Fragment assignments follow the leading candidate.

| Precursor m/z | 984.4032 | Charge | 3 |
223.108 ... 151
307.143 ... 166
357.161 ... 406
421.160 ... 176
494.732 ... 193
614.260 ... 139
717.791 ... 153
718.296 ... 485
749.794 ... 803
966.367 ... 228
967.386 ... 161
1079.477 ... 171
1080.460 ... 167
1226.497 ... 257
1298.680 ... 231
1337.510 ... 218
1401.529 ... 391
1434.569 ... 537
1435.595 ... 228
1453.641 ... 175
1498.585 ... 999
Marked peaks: 307.143 is y2 +C[+57.0215]K, 1401.529 is y11, 1498.585 is y12 +P, 749.794 is y12++, 357.161 is b3 +C[+57.0215]PV, 966.367 is b8, 1079.477 is b9 +L, 1226.497 is b10 +M[+15.9949], 1453.641 is b12 +LN, 717.791 is y12-CH4SO++, 1435.595 is b12-H2O, 421.160 is internal C[+57.0215]LM[+15.9949]
Rank 1: C[+57.0215]PVTYGQC[+57.0215]LM[+15.9949]LNPPNFC[+57.0215]EM[+15.9949]DGQC[+57.0215]K
Conf.: highly likely
Next best: nothing close
Modifications: carbamidomethylation on C1, carbamidomethylation on C8, oxidation on M10, carbamidomethylation on C17, oxidation on M19 and carbamidomethylation on C23
Calculated mass: 2950.1887 Da
Intensity explained: 65%
Backbone bonds with an ion: 7 of 23
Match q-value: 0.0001
From protein: Antileukoproteinase (SLPI, P03973)
Residues: 89-112
Taxon: Homo sapiens
Precursor neutral mass: 2950.188 Da
Order not fixed by the main ion series: C1-V3, T4-C8, L11-N12, P14-Q22, C23-K24

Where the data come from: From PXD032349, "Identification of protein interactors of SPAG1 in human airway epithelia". In terms of species, the sample is from Homo sapiens. Digestion enzyme: trypsin. Instrument: Q Exactive HF (fragmentation by HCD).